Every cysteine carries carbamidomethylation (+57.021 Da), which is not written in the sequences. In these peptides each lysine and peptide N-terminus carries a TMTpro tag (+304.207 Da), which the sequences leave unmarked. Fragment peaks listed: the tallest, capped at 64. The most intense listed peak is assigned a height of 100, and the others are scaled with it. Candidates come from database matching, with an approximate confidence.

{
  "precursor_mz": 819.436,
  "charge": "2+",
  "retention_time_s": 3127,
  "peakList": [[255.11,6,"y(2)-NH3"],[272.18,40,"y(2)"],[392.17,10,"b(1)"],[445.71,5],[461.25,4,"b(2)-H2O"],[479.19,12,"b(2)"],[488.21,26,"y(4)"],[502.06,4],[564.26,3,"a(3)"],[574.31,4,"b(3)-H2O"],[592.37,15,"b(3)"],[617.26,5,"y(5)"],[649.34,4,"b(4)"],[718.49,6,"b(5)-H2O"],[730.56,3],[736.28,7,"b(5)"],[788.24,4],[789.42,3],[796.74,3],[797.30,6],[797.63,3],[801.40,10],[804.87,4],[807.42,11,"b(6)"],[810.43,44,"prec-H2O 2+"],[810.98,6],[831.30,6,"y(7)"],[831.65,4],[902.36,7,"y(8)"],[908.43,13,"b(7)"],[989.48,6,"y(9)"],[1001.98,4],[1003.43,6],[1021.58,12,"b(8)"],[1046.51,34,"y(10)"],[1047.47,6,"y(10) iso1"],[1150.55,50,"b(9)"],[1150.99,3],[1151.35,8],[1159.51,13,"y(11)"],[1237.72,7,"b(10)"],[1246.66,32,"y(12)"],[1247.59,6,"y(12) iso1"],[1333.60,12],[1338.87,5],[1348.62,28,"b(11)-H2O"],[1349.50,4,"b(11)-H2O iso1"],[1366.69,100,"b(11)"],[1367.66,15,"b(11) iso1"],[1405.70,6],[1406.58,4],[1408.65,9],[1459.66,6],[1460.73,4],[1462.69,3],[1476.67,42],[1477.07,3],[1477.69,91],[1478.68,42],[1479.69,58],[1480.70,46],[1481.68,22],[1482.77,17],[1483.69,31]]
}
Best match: SSLGSATIESEPR - confident, 99%
Elemental formula: C62[13C]7H117N17[15N]2O26 | Calculated mass: 1636.8593 Da | Explained intensity: 53% | Bonds covered: 11 of 12 | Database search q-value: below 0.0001 | From protein: Putative ABC transporter, periplasmic iron-siderophore binding protein (KY5_7488c, A0A291QLW3) | Measured neutral mass: 1636.857 Da | Residues whose order the peaks leave open: P12-R13

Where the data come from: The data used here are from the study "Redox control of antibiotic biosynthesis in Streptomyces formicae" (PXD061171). The sample originates from Streptomyces formicae. Sample details: material: whole-cell biomass; medium: SFM agar; time: 5 days growth. Digestion of the proteins employed trypsin. Peptides were fragmented with CID and the spectra were recorded on Orbitrap Eclipse. Fragment masses are of low resolution, good to about 0.5 m/z.